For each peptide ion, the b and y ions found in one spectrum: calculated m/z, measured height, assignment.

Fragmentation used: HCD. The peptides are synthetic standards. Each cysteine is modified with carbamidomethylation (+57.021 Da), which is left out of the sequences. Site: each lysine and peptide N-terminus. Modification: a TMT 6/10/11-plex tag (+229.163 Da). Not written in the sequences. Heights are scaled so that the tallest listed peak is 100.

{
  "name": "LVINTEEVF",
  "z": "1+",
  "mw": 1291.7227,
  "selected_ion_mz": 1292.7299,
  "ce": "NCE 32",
  "productMz": [343.254,442.323,555.407,669.450,770.497,899.540,1028.583,1127.651],
  "I": [46,81,58,46,25,47,100,47],
  "label": ["b1","b2","b3","b4","b5","b6","b7","b8"]
}

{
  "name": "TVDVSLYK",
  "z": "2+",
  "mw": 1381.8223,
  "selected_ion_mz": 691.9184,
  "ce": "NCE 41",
  "productMz": [331.218,376.276,430.286,539.339,545.313,644.382,652.423,731.414,739.455,838.524,844.498,953.551,1007.561,1052.619],
  "I": [41,35,14,30,100,20,11,32,20,13,9,6,3,4],
  "label": ["b1","y1","b2","y2","b3","b4","y3","b5","y4","y5","b6","y6","b7","y7"]
}

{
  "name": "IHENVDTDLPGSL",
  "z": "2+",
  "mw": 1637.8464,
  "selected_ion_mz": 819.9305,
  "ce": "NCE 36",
  "productMz": [110.071,132.102,219.134,276.155,343.254,373.208,469.251,480.313,486.292,519.775,577.288,609.356,633.830,723.399,822.467,937.494,1038.542,1153.569,1266.653],
  "I": [2,7,26,10,22,100,50,30,5,6,68,29,2,32,21,27,5,89,17],
  "label": ["immonium H","y1","y2","y3","b1","y4","b6^2","b2","y5","b7^2","b8^2","b3","b9^2","b4","b5","b6","b7","b8","b9"]
}

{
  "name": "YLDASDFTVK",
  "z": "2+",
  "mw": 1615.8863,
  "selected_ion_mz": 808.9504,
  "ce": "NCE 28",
  "productMz": [376.276,393.234,475.344,506.318,576.392,621.345,692.382,723.460,779.414,838.487,894.441,925.519,996.556,1041.509,1111.583,1142.557,1224.667,1241.625],
  "I": [53,35,16,28,13,100,16,73,12,13,66,18,79,9,20,9,27,16],
  "label": ["y1","b1","y2","b2","y3","b3","b4","y4","b5","y5","b6","y6","y7","b7","y8","b8","y9","b9"]
}

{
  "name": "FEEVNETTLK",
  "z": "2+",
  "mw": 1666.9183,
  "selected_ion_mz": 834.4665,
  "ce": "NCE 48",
  "productMz": [376.276,377.239,489.360,506.281,590.407,635.324,691.455,734.392,848.435,934.541,977.478,1078.525],
  "I": [73,85,22,100,12,95,8,23,22,3,12,3],
  "label": ["y1","b1","y2","b2","y3","b3","y4","b4","b5","y6","b6","b7"]
}

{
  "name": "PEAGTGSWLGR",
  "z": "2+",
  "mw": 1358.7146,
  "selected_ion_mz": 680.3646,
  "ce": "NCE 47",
  "productMz": [175.119,232.140,345.224,456.266,527.303,531.304,584.324,618.336,675.357,685.372,742.393,776.405,829.425,833.426,904.464,1015.505],
  "I": [100,25,11,42,20,7,18,4,7,10,27,3,24,6,15,4],
  "label": ["y1","y2","y3","b2","b3","y4","b4","y5","y6","b5","b6","y7","b7","y8","y9","b8"]
}

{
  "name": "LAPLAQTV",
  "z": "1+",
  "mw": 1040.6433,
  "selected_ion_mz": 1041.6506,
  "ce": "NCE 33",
  "productMz": [118.086,219.134,343.254,347.193,414.291,418.230,511.344,624.428,628.366,695.465,699.404,823.524,924.572],
  "I": [1,2,53,3,100,1,7,25,14,23,5,16,6],
  "label": ["y1","y2","b1","y3","b2","y4","b3","b4","y6","b5","y7","b6","b7"]
}

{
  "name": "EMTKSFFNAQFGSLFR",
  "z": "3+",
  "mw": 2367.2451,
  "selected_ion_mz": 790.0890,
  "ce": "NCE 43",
  "productMz": [175.119,322.187,359.213,435.271,474.783,490.253,518.299,522.303,579.325,591.301,591.833,665.367,722.389,726.393,757.908,821.937,854.452,925.489,1005.527,1039.532,1186.600,1333.669,1420.701],
  "I": [100,13,74,8,17,25,29,7,22,16,44,23,50,21,23,18,11,17,6,12,11,7,11],
  "label": ["y1","y2","b1","y3","b4^2","b2","b5^2","y4","y5","b3","b6^2","b7^2","b8^2","y6","b9^2","b10^2","y7","y8","y15^2","y9","y10","y11","y12"]
}

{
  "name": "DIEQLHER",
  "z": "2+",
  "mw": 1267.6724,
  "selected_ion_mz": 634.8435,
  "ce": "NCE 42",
  "productMz": [175.119,304.162,345.197,441.220,458.281,483.266,554.305,587.324,682.363,715.382,811.406,828.466,924.490,965.525],
  "I": [100,15,57,13,23,4,9,46,20,98,11,46,30,6],
  "label": ["y1","y2","b1","y3","b2","b6^2","y4","b3","y5","b4","y6","b5","y7","b6"]
}

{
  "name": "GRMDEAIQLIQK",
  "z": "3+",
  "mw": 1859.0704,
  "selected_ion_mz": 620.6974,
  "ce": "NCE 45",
  "productMz": [222.150,287.192,345.184,376.276,409.705,443.293,445.224,486.326,501.766,504.334,565.795,574.333,617.418,689.360,730.502,818.403,858.561,889.440,1002.524,1130.583],
  "I": [14,4,100,67,47,6,29,6,17,55,27,4,25,28,10,22,3,17,11,7],
  "label": ["b2^2","b1","b4^2","y1","b5^2","b2","b6^2","y6^2","b7^2","y2","b8^2","b3","y3","b4","y4","b5","y5","b6","b7","b8"]
}

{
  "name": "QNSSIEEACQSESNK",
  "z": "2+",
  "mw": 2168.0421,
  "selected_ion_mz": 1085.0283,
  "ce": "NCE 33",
  "productMz": [358.229,376.276,472.272,490.319,559.304,577.351,646.336,706.393,759.420,793.425,888.462,921.484,1017.505,1081.515,1088.542,1152.552,1248.573,1281.594,1376.631,1410.637],
  "I": [100,85,58,54,47,99,71,36,70,59,66,31,87,54,45,62,11,40,10,25],
  "label": ["b1","y1","b2","y2","b3","y3","b4","y4","b5","y5","b6","y6","b7","y7","b8","y8","b9","y9","b10","y10"]
}

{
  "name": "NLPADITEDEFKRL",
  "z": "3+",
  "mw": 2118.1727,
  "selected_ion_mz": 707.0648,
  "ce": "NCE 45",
  "productMz": [288.203,344.213,396.768,457.297,461.290,518.803,554.350,625.387,633.848,645.461,690.390,740.414,783.422,792.529,831.949,853.498,888.491,921.572,1036.599,1165.641,1198.615,1266.689,1379.773,1565.837],
  "I": [4,100,4,50,12,3,2,7,5,1,5,34,1,2,5,2,1,5,2,2,1,4,2,1],
  "label": ["y2","b1","y4^2","b2","y5^2","y6^2","b3","b4","y8^2","y3","y9^2","b5","y11^2","y4","y12^2","b6","y13^2","y5","y6","y7","b9","y8","y9","y11"]
}